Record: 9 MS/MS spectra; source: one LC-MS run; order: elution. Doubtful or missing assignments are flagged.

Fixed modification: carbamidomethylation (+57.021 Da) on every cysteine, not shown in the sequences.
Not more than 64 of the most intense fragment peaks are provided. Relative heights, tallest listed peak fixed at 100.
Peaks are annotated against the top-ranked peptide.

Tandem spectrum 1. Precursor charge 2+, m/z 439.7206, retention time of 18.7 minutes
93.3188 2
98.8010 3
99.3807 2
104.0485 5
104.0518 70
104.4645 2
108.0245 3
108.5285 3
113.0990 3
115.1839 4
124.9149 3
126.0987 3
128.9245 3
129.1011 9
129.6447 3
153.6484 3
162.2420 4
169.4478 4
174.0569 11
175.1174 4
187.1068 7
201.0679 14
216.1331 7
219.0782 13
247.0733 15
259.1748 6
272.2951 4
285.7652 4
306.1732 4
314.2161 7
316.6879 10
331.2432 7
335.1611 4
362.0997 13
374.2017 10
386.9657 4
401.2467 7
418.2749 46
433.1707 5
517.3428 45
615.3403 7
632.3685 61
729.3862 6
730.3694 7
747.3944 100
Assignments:
immonium M 104.05
y1 175.12
int. VS 187.11
a2 219.08
b2 247.07
y4^2 259.17
y2-17 314.22
y5^2 316.69
y2 331.24
b3 362.10
y6^2 374.20
y3-17 401.25
y3 418.27
y4 517.34
y5-17 615.34
y5 632.37
y6-18 729.39
y6-17 730.37
y6 747.39
Candidate peptides:
- MDDVSK(+28.03)R - 0.90
PTMs: dimethylation on K6
Share of listed intensity explained: 79%
Protein match: Dipeptidyl-peptidase (Fjoh_0416, A5FMW8)

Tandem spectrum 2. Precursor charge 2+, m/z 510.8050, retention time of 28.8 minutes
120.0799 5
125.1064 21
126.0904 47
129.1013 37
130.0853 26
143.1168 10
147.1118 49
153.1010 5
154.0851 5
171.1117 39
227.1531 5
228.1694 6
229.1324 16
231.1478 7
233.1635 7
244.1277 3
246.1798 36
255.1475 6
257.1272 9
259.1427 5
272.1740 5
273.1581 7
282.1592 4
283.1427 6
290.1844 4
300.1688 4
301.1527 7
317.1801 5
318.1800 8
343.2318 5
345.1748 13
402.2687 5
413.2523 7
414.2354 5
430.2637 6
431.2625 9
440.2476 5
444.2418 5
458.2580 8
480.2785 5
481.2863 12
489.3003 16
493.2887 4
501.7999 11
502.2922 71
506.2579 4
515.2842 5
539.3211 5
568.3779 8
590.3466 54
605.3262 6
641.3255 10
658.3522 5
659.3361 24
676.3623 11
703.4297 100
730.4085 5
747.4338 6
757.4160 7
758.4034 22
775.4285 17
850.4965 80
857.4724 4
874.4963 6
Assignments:
immonium F 120.08
y1-18 129.10
y1-17 130.09
a1 143.12
y1 147.11
b1 171.11
y2-18 228.17
int. SGV 244.13
y2 246.18
a2 290.18
b2-18 300.17
b2-17 301.15
b2 318.18
int. TSGV 345.17
y4 402.27
b3-18 413.25
b3-17 414.24
b3 431.26
y5 489.30
precursor-18^2 501.80
precursor-17^2 502.29
b4-17 515.28
y6 590.35
b6-18 658.35
b6-17 659.34
b6 676.36
y7 703.43
a7 747.43
b7-18 757.42
b7-17 758.40
b7 775.43
y8 850.50
b8-17 857.47
b8 874.50
Candidate peptides:
- (+42.01)-KFITSGVVK - 0.90
PTMs: acetylation on the N-terminus
Share of listed intensity explained: 74%
Protein match: Large ribosomal subunit protein bL9 (rplI, A5FE75)

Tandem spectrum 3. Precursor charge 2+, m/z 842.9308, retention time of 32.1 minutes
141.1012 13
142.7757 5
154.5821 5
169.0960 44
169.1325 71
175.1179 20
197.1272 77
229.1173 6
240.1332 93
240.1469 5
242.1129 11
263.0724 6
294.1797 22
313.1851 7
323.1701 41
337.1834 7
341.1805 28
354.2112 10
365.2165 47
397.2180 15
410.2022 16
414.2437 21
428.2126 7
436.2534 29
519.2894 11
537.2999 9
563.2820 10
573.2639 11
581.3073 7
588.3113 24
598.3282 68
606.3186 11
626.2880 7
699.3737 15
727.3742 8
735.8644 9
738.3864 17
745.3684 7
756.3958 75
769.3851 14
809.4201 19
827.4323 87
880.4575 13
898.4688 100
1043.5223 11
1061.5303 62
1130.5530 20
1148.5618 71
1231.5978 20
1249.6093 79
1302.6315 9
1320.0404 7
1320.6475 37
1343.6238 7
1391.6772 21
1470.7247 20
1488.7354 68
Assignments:
int. AP-28 141.10
int. AP 169.10
a2 169.13
y1 175.12
b2 197.13
int. APA 240.13
b3 294.18
int. PAAT 341.18
b4 365.22
y4-17 397.22
y4 414.24
int. PAATS 428.21
b5 436.25
b6-18 519.29
b6 537.30
y6 598.33
b7-18 606.32
y7 699.37
y16-18^2 735.86
y8-18 738.39
y8 756.40
b8-18 769.39
y9-18 809.42
y9 827.43
y10-18 880.46
y10 898.47
y11-18 1043.52
y11 1061.53
y12-18 1130.55
y12 1148.56
y13-18 1231.60
y13 1249.61
y14-18 1302.63
y14 1320.65
y15 1391.68
y16-18 1470.72
y16 1488.74
Candidate peptides:
- (+26.02)-VAPAATSYAAGTPSPAAR - 0.90
PTMs: an acetaldehyde adduct on the N-terminus
Share of listed intensity explained: 87%
Protein match: Dihydrolipoyllysine-residue succinyltransferase component of 2-oxoglutarate dehydrogenase complex (Fjoh_1255, A5FKI1)

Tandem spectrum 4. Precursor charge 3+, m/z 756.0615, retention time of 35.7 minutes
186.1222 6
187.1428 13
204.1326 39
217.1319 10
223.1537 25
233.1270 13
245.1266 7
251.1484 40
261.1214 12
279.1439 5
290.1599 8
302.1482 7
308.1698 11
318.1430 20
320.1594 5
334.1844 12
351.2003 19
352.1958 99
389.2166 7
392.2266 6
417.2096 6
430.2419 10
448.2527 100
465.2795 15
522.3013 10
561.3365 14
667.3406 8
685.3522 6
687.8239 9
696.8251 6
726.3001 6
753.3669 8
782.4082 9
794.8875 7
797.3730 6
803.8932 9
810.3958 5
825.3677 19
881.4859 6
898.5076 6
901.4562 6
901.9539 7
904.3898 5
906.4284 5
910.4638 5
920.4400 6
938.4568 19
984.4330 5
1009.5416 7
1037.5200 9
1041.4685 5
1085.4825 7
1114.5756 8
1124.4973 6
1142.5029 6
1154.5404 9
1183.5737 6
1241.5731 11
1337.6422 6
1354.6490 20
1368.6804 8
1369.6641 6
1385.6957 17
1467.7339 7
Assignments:
y2-18 186.12
a2 187.14
y2 204.13
int. PF-28 217.13
int. LH-28 223.15
int. PY-28 233.13
int. PF 245.13
int. LH 251.15
int. PY 261.12
int. PFG 302.15
int. HLG 308.17
int. GPY 318.14
int. YVG 320.16
b3-18 334.18
y3 351.20
b3 352.20
int. GPYV 417.21
y4-18 430.24
y4 448.25
b4 465.28
b5 522.30
y5 561.34
b14^2 753.37
b7 782.41
b15-18^2 794.89
b15^2 803.89
b8 881.49
y8 898.51
y17^2 901.46
y17^2 M+1 901.95
b10 1009.54
y10 1114.58
b13 1368.68
y13 1385.70
y14-17 1467.73
Candidate peptides:
- TLHLGPYVGAE(+14.02)TDHTVIPFGK - 0.90
PTMs: methylation on E11
Share of listed intensity explained: 72%
Protein match: GAF domain-containing protein-like protein (Fjoh_1447, A5FJZ4)

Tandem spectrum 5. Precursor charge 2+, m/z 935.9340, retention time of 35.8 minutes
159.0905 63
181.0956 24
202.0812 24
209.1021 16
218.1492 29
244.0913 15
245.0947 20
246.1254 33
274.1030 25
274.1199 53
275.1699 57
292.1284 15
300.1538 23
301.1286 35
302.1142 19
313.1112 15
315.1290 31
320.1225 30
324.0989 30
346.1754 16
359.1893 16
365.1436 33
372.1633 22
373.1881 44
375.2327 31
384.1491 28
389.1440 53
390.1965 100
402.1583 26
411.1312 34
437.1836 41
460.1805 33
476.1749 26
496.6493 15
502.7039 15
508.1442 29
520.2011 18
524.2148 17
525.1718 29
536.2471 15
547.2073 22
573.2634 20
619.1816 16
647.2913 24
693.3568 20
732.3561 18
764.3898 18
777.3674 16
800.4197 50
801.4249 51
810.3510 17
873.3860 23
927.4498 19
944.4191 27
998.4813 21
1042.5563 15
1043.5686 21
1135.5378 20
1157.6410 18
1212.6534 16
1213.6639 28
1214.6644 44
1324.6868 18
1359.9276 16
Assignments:
immonium W 159.09
y2 218.15
int. N(+0.98)GA 244.09
a2 246.13
int. SDA 274.10
b2 274.12
y3 275.17
int. YAG 292.13
int. DAI 300.15
int. YHA 372.16
b3 389.14
y4 390.20
b4 460.18
b5 573.26
y7 693.36
y8 764.39
b7 873.39
y9 927.45
b8 944.42
y10 998.48
y11 1135.54
Candidate peptides:
- WSDAIYHAYAGFVN(+0.98)GAK - 0.99
PTMs: deamidation on N14
Share of listed intensity explained: 39%
Protein match: Sulfite reductase (Ferredoxin) (Fjoh_1504, A5FJT6)

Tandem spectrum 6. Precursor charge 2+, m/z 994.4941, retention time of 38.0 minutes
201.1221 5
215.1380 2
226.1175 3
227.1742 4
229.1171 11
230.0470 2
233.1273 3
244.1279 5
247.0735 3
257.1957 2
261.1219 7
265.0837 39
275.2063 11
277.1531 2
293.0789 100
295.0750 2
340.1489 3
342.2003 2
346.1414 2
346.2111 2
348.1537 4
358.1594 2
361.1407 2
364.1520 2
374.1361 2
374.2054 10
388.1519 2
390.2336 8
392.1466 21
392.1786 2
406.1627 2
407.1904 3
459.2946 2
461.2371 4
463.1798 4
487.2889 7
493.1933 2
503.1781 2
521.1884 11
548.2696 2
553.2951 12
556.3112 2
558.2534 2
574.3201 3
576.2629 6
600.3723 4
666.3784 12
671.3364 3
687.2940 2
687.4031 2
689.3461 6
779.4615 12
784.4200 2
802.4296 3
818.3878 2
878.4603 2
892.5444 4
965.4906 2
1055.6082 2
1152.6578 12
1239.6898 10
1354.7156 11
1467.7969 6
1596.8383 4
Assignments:
int. EV-28 201.12
int. IL 227.17
int. EV 229.12
int. PY-28 233.13
int. DK 244.13
y2-18 257.20
int. PY 261.12
a2 265.08
y2 275.21
int. YI 277.15
b2 293.08
int. EVE-18 340.15
int. VEL 342.20
int. SPY 348.15
int. EVE 358.16
a3 364.15
b3-18 374.14
int. PYI 374.21
y3 390.23
b3 392.15
int. LYD 392.18
int. YDK 407.19
int. SPYI 461.24
int. DSPY 463.18
int. PYIL 487.29
a4 493.19
b4-18 503.18
b4 521.19
y4 553.30
int. PYILL 600.37
y5 666.38
y6 779.46
y7 892.54
y8 1055.61
y9 1152.66
y10 1239.69
y11 1354.72
y12 1467.80
y13 1596.84
Candidate peptides:
- M(+31.99)EVELDSPYILLYDKK - 0.90
PTMs: dioxidation on M1
Share of listed intensity explained: 85%
Protein match: Chaperonin GroEL (groEL, A5FIV1)

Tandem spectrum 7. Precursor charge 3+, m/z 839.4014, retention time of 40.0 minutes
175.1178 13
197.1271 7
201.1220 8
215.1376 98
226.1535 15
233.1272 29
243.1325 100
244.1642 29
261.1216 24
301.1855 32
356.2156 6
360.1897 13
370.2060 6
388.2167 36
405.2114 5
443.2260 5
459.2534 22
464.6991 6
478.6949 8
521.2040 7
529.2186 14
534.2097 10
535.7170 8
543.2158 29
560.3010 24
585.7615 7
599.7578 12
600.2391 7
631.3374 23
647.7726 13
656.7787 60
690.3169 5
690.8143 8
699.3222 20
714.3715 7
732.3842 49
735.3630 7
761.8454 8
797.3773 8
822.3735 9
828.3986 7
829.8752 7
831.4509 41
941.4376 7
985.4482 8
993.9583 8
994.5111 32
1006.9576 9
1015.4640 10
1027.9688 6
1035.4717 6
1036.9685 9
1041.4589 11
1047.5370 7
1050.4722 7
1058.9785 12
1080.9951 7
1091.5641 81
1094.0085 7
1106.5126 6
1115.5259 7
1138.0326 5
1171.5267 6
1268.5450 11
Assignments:
int. LS 201.12
a2 215.14
y2-18 226.15
int. PY-28 233.13
b2 243.13
y2 244.16
int. PY 261.12
y3 301.19
b3 356.22
int. PYV 360.19
y4-18 370.21
y4 388.22
y5 459.25
y6 560.30
y7 631.34
y8-18 714.37
y8 732.38
y9 831.45
y18-18^2 941.44
y19-17^2 985.45
y19^2 993.96
y10 994.51
y21^2 1081.00
y11 1091.56
Candidate peptides:
- IELSSSAETEINLPYVTATASGPK, carrying a calcium ion in place of two protons (+37.947 Da) at an undetermined site - 0.90
Protein match: Chaperone protein DnaK (dnaK, A5FGL1)

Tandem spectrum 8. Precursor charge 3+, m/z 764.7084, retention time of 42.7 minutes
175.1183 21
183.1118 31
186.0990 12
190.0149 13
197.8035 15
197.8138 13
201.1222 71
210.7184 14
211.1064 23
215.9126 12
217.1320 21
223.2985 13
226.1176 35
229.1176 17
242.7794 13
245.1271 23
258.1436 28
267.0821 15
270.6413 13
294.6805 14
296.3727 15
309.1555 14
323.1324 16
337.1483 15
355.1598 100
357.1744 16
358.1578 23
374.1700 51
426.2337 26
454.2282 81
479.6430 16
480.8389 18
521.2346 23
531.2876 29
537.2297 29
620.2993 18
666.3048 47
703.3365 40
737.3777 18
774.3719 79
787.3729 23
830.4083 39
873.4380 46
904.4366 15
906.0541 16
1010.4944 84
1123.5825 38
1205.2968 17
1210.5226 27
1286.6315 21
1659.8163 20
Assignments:
y1 175.12
a2 201.12
b2-18 211.11
int. FP-28 217.13
b2 229.12
int. FP 245.13
int. SGL 258.14
b4-18 355.16
int. E(+14.02)VN 357.17
int. DE(+14.02)V 358.16
int. PFE 374.17
int. FPFE 521.23
y4 531.29
int. PFEY 537.23
y6 703.34
y7 774.37
int. PFEYIH 787.37
y14^2 830.41
y8 873.44
y9 1010.49
y10 1123.58
y14 1659.82
Candidate peptides:
- EVSGLFPFEYIHVAGDE(+14.02)VNR - 0.85
PTMs: methylation on E17
Share of listed intensity explained: 59%
Protein match: beta-N-acetylhexosaminidase (Fjoh_4808, A5FAG5)

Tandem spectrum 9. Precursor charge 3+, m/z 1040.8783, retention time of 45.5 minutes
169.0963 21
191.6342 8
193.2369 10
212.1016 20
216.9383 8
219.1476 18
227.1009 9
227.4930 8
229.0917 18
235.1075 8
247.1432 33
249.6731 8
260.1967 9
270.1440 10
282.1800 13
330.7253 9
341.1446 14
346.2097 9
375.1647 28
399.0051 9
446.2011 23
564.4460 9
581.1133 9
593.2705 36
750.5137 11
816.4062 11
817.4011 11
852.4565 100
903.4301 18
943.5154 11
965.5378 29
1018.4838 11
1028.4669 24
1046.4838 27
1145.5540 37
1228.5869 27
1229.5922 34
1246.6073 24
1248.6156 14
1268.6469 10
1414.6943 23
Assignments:
int. PA 169.10
int. PN 212.10
a2 219.15
int. NN 229.09
int. YA 235.11
b2 247.14
y2 260.20
int. TPA 270.14
int. PAL 282.18
b3 346.21
int. PNY 375.16
int. PNYA 446.20
int. PNYAF 593.27
b7 816.41
y7 852.46
b8 903.43
y8 965.54
b9-18 1028.47
b9 1046.48
b10 1145.55
b11-18 1228.59
b11-18 M+1 1229.59
b11 1246.61
b13 1414.69
Candidate peptides:
- VFVFDAHSE(+14.02)VTPALLNNSTVIPNYAFIK - 0.40

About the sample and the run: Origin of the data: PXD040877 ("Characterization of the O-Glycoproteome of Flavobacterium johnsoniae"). The material is from Flavobacterium johnsoniae UW101. The sample: strain: UW101; material: soluble fraction; extract: SDS-PAGE gel bands, trypsin digest. The protein sample was treated with trypsin for digestion. The instrument in this experiment was Orbitrap Fusion Lumos.